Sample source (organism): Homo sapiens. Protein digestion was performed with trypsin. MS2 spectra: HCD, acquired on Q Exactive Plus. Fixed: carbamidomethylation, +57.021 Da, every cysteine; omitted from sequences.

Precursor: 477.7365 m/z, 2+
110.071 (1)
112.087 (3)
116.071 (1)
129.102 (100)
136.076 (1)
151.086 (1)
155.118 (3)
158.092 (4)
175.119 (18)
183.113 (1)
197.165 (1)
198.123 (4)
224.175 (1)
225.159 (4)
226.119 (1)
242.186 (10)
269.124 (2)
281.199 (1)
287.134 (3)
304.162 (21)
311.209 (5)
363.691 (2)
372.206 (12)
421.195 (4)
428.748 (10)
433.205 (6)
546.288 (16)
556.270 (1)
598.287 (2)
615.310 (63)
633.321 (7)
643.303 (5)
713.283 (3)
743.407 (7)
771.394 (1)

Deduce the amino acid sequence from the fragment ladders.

For the precursor at m/z 477.7365 in charge state 2+, the neutral mass is 953.458 Da.

Take water plus a proton (19.018) as the start and read the y series from the C-terminus:
y1 175.119: +156.101 = R
y2 304.162: +129.043 = E
y3 433.205: +129.043 = E
y4 546.288: +113.083 = L/I
y5 713.283: +166.995 = S(+79.97)
From the final y ion to the whole peptide (MH+): 241.18 = a gap that could be K + L/I

Putting the steps together: [gap 241.18]S(+79.97)LEER. This is not a full sequence. Leu and Ile weigh the same, so both are written L.

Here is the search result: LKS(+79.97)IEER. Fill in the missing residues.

Gap 241.18 -> LK (241.179)
The peptide's calculated mass is 953.458 Da.

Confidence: strong, 95%
Assigned peaks:
mz,ion
175.119,y1
304.162,y2
433.205,y3
546.288,y4
713.283,y5
421.195,y6^2
242.186,b2
158.092,y1-NH3
287.134,y2-NH3
615.310,y5-H3PO4
743.407,y6-H3PO4
372.206,y6-H3PO4^2
224.175,b2-H2O
225.159,b2-NH3
311.209,b3-H3PO4
428.748,prec-H3PO4^2
112.087,R-NH3 immonium